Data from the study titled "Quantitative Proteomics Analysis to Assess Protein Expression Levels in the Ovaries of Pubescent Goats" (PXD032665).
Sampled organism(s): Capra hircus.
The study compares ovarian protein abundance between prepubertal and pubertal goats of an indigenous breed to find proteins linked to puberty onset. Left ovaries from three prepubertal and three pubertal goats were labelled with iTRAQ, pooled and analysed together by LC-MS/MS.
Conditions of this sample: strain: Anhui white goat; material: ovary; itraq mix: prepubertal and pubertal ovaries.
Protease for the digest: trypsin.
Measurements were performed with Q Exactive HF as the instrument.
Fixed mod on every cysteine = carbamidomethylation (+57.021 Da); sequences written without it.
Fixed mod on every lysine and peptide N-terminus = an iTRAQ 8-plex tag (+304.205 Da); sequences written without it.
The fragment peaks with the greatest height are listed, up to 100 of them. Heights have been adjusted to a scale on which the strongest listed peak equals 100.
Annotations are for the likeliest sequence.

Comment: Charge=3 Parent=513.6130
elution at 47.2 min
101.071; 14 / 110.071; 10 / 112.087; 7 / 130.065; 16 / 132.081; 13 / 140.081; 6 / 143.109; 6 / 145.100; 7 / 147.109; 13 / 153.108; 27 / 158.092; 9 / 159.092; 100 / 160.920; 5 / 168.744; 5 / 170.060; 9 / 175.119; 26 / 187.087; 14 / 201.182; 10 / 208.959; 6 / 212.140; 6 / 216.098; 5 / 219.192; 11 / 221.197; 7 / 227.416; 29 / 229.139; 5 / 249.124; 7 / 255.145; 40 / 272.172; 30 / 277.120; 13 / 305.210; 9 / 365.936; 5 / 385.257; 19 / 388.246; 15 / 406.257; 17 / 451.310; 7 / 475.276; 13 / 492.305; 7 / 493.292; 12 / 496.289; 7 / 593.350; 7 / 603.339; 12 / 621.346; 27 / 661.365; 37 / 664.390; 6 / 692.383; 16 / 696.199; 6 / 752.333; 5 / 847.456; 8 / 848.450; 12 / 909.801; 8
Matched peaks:
ion	m/z
y_1 +R	175.119
y_2 +P	272.172
y_3 +I	385.257
y_5 +FE	661.365
y_6 +W	847.456
b_1 +T	406.257
b_2 +S	493.292
b_3 +Q	621.346
b_4 +A	692.383
y_1-NH3	158.092
y_2-NH3	255.145
y_4-H2O	496.289
b_2-H2O	475.276
b_3-H2O	603.339
a_3	593.350
a_4	664.390
int. SQ	216.098
int. FE-CO	249.124
int. FE	277.120
imm Q	101.071
imm R-NH3	112.087
imm W	159.092
tag ion	305.210
Best match: TSQAWFEIPR
How sure: confident
Modifications: only the fixed ones
Bond coverage: 8 of 9
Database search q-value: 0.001
Protein: Sedoheptulokinase (SHPK, A0A452FTK4)
Location: 240-249
Residues the ladder does not order: F6-E7